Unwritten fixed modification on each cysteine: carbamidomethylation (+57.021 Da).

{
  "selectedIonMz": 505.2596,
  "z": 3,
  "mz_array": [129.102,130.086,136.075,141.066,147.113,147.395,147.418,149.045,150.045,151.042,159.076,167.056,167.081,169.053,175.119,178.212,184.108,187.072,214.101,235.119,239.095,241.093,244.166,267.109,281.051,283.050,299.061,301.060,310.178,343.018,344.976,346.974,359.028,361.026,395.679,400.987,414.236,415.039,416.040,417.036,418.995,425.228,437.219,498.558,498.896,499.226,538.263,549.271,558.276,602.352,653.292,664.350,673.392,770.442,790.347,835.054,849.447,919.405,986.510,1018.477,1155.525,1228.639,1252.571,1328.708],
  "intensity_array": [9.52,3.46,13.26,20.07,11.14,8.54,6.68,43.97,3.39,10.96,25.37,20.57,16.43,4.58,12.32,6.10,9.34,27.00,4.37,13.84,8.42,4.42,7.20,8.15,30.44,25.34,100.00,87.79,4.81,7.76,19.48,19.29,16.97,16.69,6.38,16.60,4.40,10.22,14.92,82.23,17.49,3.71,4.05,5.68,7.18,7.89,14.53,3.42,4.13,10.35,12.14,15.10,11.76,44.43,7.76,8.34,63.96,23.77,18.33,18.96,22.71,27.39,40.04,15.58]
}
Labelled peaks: 129.102 y1-H2O, 130.086 y1-NH3, 136.075 immonium Y, 147.113 y1, 159.076 a2, 187.072 b2, 310.178 y2, 425.228 y7²⁺, 549.271 y9-H2O²⁺, 558.276 y9²⁺, 664.350 y11²⁺, 849.447 y7, 986.510 y8, 1228.639 y10
Candidate sequences:
1) GEVIEHPQTNVYK (confidence 99%)
Chemical formula: C67H104N18O22
Theoretical neutral mass: 1512.7573 Da
Precursor error: -0.2 ppm
Intensity explained: 20%
Backbone bonds with an ion: 7 of 12
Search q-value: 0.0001
Protein: DNA-directed RNA polymerase subunit (LOC113498815, A0A7E5W2L6)
Position in protein: 307-319
Species: Trichoplusia ni
Measured neutral mass: 1512.757 Da
Order taken from the database: G1-E2, P7-V11

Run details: Species in the dataset: Spodoptera frugiperda and Trichoplusia ni. The sample: strain: High Five; material: cells; extract: tryptic peptides, high pH reversed-phase prefractionated; method: MaxQuant Andromeda peak list, HCD FTMS. Digested with trypsin. The peak lists were processed by MaxQuant, which moves fragments of known charge to their 1+ m/z.